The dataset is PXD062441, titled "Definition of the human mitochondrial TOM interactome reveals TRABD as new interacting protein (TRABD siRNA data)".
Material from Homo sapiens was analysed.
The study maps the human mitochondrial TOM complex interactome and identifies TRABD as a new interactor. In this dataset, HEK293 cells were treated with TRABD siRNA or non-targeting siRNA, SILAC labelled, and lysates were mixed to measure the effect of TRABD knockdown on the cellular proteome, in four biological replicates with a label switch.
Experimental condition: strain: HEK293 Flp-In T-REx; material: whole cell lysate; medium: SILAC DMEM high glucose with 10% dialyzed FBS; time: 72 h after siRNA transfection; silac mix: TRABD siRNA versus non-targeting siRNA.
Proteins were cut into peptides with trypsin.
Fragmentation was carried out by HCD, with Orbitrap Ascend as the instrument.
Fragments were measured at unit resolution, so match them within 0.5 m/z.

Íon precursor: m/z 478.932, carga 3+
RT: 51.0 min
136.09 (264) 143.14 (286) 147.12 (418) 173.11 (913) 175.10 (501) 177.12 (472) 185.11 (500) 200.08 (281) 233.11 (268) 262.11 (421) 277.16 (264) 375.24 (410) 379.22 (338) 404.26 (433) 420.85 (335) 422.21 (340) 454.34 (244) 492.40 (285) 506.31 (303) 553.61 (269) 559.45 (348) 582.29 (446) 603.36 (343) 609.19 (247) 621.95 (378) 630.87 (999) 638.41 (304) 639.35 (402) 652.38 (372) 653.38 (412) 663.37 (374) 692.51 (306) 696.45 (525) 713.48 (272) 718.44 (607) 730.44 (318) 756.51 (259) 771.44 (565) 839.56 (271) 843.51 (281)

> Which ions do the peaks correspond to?
147.12 -> a2; 175.10 -> b2; 379.22 -> y3; 492.40 -> y4; 582.29 -> y10^2; 630.87 -> y11^2; 692.51 -> y6; 839.56 -> y7

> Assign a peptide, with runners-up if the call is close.
1) SSPPVQFSLLHSK[Label:13C(6)15N(2)]	99%

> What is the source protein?
AP-2 complex subunit alpha-1 (AP2A1, O95782), residues 517 to 529.

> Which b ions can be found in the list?
b2.

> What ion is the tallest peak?
The peak at m/z 630.87 is assigned to y11^2, which represents the last 11 residues (PPVQFSLLHSK), charge 2+.

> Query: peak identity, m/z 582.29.
m/z 582.29 is assigned as y10^2, that is, the last 10 residues (PVQFSLLHSK), charge 2+.